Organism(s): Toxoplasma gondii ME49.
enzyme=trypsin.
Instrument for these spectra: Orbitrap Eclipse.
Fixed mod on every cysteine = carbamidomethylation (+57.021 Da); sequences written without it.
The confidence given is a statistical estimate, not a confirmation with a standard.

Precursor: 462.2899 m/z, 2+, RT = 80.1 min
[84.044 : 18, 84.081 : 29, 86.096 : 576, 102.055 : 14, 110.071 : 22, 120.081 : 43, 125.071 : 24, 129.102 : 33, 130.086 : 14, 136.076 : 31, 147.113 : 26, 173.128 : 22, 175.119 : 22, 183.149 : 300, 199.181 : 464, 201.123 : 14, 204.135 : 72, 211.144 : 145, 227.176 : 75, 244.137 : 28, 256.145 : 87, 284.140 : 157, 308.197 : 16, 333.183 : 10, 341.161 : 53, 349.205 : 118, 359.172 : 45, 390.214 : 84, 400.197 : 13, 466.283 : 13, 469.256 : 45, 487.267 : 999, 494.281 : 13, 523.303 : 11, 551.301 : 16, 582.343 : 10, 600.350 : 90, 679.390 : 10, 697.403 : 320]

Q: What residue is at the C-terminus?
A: Lysine (K).

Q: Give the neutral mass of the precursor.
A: The expression (m/z − 1.00728) × 2 evaluates to 922.565 Da.

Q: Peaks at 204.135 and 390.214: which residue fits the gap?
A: The residue matching the gap of 186.079 is tryptophan (W), residue mass 186.079.

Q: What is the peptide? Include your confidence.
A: LIPLPWGK (0.99)

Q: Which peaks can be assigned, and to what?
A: y4 (487.267), Imm-L/I (86.096), a2 (199.181), y6 (697.403), int. IP-CO (183.149), int. PW (284.140), int. IP (211.144), y6 2+ (349.205), y5 (600.350), int. PW-CO (256.145), y3 (390.214), b2 (227.176), y2 (204.135), int. PWG (341.161), y4-H2O (469.256), y1-H2O (129.102), Imm-K-NH3 (84.081), y4 2+ (244.137), y1 (147.113), int. PLPWG (551.301), int. PLP (308.197), y1-NH3 (130.086)

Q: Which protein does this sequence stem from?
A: PHD-finger domain-containing protein (TGME49_224260, S8EU48), residues 1985 to 1992.

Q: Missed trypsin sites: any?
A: None were missed.

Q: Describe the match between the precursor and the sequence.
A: The mass error is +1.3 ppm, as the calculated m/z is 462.2893.

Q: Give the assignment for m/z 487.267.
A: The ion y4 gives the peak at m/z 487.267; it corresponds to the last 4 residues (PWGK), charge 1+.